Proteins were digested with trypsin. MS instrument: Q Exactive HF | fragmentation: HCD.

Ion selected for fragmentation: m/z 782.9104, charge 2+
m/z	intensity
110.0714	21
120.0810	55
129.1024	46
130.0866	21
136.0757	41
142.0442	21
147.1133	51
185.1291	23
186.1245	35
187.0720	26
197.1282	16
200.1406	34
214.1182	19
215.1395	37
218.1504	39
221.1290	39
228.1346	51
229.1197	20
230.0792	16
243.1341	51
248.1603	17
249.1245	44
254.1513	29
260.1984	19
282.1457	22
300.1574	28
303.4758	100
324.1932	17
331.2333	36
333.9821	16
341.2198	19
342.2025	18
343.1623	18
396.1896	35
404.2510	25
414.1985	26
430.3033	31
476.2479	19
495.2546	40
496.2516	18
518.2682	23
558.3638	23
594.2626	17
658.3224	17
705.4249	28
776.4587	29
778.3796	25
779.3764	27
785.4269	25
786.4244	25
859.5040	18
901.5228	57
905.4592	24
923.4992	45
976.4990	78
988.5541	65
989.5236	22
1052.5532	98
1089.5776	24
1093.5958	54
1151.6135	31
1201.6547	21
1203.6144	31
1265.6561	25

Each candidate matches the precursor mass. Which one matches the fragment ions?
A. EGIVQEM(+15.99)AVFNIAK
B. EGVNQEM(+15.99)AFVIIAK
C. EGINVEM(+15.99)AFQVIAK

Final answer: C, EGINVEM(+15.99)AFQVIAK.

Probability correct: 90%
Identified fragments:
120.0810: immonium F
129.1024: y1-H2O+
130.0866: y1-NH3+
147.1133: y1+
187.0720: b2+
200.1406: y2-H2O+
218.1504: y2+
282.1457: b3-H2O+
300.1574: b3+
331.2333: y3+
341.2198: int(QVI)
343.1623: int(NVE)
396.1896: b4-H2O+
414.1985: b4+
430.3033: y4+
495.2546: b5-H2O+
518.2682: y9-NH3++
558.3638: y5+
705.4249: y6+
776.4587: y7+
859.5040: y8-CH4SO+
923.4992: y8+
988.5541: y9-CH4SO+
1052.5532: y9+
1151.6135: y10+
1201.6547: y11-CH4SO+
1265.6561: y11+